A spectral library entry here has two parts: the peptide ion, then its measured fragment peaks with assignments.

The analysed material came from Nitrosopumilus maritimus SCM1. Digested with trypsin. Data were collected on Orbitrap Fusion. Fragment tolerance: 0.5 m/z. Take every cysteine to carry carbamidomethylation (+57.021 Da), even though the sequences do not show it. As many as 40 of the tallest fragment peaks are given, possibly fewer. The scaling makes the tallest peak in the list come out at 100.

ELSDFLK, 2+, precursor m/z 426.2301
102.07|5% "a1",
120.10|30% "immonium F",
129.18|22% "y1-18",
130.13|21%,
141.09|6%,
143.15|20%,
147.13|40% "y1",
175.09|5%,
191.18|13%,
197.17|100%,
198.17|9%,
201.14|9%,
203.10|11%,
215.19|34% "a2",
219.13|4%,
225.11|18% "b2-18",
233.21|5%,
242.18|5% "y2-18",
243.18|5%,
260.23|31% "y2",
261.25|7%,
263.17|5%,
288.25|4%,
312.20|6% "b3-18",
350.18|39%,
351.15|6%,
363.20|4%,
407.33|33% "y3",
408.27|7% "y3 M+1",
409.24|11%,
416.34|11%,
463.28|5%,
522.34|23% "y4",
523.35|6% "y4 M+1",
591.35|6% "y5-18",
609.41|91% "y5",
610.40|33% "y5 M+1",
618.38|9%,
717.43|6%,
788.52|7%
Chance of being right: 0.99

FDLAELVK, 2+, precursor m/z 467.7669
110.15|9%,
120.09|100%,
121.13|7%,
129.11|12% "y1-18",
130.13|12%,
147.15|19% "y1",
185.21|10%,
199.19|10%,
201.13|7%,
217.13|28%,
235.16|28% "a2",
245.21|9%,
246.21|11% "y2",
253.13|7%,
260.23|8%,
263.13|22% "b2",
314.20|19%,
359.28|11% "y3",
361.79|6%,
373.32|6%,
411.28|16%,
413.29|6%,
427.33|9%,
429.28|8% "b4-18",
478.31|6%,
483.23|10%,
488.35|9% "y4",
504.35|7%,
524.41|16%,
542.29|8% "y5-17",
559.41|23% "y5",
560.37|8% "y5 M+1",
596.33|10%,
625.36|7%,
672.47|38% "y6",
673.49|18% "y6 M+1",
694.55|15%,
722.43|8%,
787.50|32% "y7",
788.52|17%
Chance of being right: 0.99

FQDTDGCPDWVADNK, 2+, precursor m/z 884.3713
165.15|50%,
244.13|13% "y2-17",
259.16|22% "b2-17",
261.20|33% "y2",
276.16|64% "b2",
277.12|7%,
374.16|9% "b3-17",
376.24|20% "y3",
391.19|24% "b3",
399.22|10%,
447.29|83% "y4",
448.25|8% "y4 M+1",
470.28|6%,
498.33|8%,
546.34|34% "y5",
549.24|7%,
569.32|9%,
607.30|11% "b5",
646.27|6% "b6-18",
684.33|16%,
715.33|7% "y6-17",
732.44|30% "y6",
733.41|8% "y6 M+1",
789.27|7%,
806.33|8% "b7-18",
824.34|12% "b7",
927.50|9% "y8-17",
944.53|100% "y8",
945.50|32% "y8 M+1",
1104.58|20% "y9",
1105.54|8% "y9 M+1",
1161.52|49% "y10",
1162.55|16% "y10 M+1",
1276.58|29% "y11",
1277.60|12% "y11 M+1",
1377.64|26% "y12",
1378.66|14% "y12 M+1",
1474.64|9% "y13-18",
1492.69|61% "y13",
1493.66|28% "y13 M+1"
Chance of being right: 0.99